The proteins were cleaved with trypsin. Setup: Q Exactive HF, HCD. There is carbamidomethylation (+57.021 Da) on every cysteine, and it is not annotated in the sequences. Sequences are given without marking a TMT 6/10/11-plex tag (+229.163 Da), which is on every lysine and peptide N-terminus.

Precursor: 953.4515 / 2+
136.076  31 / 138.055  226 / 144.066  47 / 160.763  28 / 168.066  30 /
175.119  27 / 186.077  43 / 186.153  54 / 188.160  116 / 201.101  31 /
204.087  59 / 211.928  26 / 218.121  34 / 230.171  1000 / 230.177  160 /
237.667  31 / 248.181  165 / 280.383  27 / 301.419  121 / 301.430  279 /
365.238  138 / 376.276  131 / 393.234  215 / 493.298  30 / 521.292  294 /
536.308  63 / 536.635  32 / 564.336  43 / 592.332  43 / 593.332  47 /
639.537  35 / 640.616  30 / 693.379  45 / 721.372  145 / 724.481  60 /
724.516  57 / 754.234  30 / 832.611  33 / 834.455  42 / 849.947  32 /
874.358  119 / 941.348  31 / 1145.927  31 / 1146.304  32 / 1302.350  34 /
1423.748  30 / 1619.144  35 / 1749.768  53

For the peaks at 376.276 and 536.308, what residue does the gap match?
The distance between the peaks is 160.032, which fits the residue mass of cysteine (C) with carbamidomethylation, 160.031.

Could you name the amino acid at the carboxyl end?
That is lysine (K).

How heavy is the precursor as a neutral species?
1904.888 Da = 2 × (m/z − 1.00728).

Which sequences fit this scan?
1. YQAELESCCCK	secure

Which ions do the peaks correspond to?
  136.076 Y immonium
  230.171 cleaved tag
  365.238 a1
  376.276 y1
  393.234 b1
  493.298 a2
  521.292 b2
  536.308 y2
  564.336 a3
  592.332 b3
  693.379 a4
  721.372 b4
  834.455 b5

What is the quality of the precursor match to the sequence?
Calculated m/z 953.4491 implies an error of +2.5 ppm.

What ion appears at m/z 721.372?
Assignment for m/z 721.372: b4, i.e. the first 4 residues (YQAE), charge 1+.

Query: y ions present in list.
y1 and y2.

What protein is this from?
Mitochondrial potassium channel ATP-binding subunit (Abcb8, Q9CXJ4), residues 339 to 349.